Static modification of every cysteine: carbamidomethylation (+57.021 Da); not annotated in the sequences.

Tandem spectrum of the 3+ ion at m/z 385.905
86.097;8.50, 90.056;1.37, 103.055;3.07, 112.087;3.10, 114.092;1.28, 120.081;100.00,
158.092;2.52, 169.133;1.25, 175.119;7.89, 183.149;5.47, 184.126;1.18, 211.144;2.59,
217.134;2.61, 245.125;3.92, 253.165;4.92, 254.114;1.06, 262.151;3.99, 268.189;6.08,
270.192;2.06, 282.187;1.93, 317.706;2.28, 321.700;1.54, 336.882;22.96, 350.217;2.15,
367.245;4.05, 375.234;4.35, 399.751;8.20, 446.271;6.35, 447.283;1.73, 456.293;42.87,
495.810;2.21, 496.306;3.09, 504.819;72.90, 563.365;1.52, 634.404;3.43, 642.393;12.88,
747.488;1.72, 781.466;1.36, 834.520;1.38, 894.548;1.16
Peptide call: FPLRPVALSR, 99%
Modified residues: none
Formula: C54H90N16O12
Bond coverage: 8 of 9
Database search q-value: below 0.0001
Organism: Myxococcus xanthus
What each peak is:
  175.12 y1
  262.15 y2
  375.23 y3
  446.27 y4
  642.39 y6
  321.70 y6(2+)
  399.75 y7(2+)
  456.29 y8(2+)
  504.82 y9(2+)
  336.88 y9(3+)
  245.13 b2
  781.47 b7
  894.55 b8
  158.09 y1-NH3
  447.28 y8-H2O(2+)
  495.81 y9-H2O(2+)
  496.31 b4-H2O
  217.13 a2
  183.15 internal-PL-CO
  211.14 internal-PL
  270.19 internal-LR
  367.25 internal-PLR
  563.37 internal-PLRPV
  634.40 internal-PLRPVA
  86.10 immonium L/I
  112.09 immonium R-NH3
  120.08 immonium F

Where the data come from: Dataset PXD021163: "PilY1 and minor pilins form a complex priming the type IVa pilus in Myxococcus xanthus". Material from Myxococcus xanthus DK 1622 was analysed. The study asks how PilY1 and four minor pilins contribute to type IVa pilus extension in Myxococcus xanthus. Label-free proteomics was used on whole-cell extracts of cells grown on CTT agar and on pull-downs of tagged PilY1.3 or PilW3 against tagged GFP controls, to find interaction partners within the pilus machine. The sample: strain: DK1622 derivative. Digestion of the proteins employed trypsin. Spectra from Q Exactive.